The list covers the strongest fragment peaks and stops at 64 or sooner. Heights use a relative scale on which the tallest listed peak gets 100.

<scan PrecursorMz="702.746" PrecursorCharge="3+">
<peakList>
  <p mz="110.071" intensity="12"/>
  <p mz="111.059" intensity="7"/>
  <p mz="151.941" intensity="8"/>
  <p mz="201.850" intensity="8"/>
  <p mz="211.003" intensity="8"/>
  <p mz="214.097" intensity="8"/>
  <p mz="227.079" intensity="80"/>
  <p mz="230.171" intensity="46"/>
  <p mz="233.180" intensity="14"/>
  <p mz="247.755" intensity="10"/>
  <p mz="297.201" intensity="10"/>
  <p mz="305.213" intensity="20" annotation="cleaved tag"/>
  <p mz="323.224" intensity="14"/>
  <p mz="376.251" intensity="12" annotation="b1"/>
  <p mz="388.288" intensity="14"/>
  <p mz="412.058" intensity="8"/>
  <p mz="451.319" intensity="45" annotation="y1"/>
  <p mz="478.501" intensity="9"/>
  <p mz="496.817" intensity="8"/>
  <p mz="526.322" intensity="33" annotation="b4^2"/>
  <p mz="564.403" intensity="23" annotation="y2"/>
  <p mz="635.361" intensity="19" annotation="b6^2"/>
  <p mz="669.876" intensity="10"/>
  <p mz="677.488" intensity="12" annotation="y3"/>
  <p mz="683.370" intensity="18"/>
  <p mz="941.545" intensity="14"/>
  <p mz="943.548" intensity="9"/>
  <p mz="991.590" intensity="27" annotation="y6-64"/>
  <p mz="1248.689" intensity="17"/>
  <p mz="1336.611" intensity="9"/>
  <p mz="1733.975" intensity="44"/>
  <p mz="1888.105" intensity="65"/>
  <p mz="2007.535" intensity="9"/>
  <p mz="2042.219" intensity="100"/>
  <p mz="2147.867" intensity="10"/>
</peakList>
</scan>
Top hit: [TMTpro]-AK[TMTpro]QDM[Oxidation]AC[Carbamidomethyl]LLK[TMTpro]
Est. probability: 99%
Mods: a TMTpro tag on the N-terminus, a TMTpro tag on K2, oxidation on M5, carbamidomethylation on C7 and a TMTpro tag on K10; Elemental formula: C73[13C]21H163N17[15N]6O25S2; Theoretical neutral mass: 2105.2159 Da; Cleavages seen: 6 of 9; Order taken from the database: K2-D4, M5-A6

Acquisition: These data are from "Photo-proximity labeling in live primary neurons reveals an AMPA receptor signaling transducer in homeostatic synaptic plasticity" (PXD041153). Sample: Rattus norvegicus. Photo-proximity labeling with antibody-conjugated flavin photocatalysts was used in live primary rat neurons to biotinylate and recover proteins near the GluA1 subunit of AMPA receptors. Enriched proteins were quantified by TMT multiplexed proteomics to find interactors, leading to a calcium sensor involved in homeostatic plasticity. The sample: material: primary neurons. Cleavage enzyme: trypsin. Instrument of acquisition: Orbitrap Exploris 480. Fragments with a clear isotope pattern were recalculated as singly charged ions.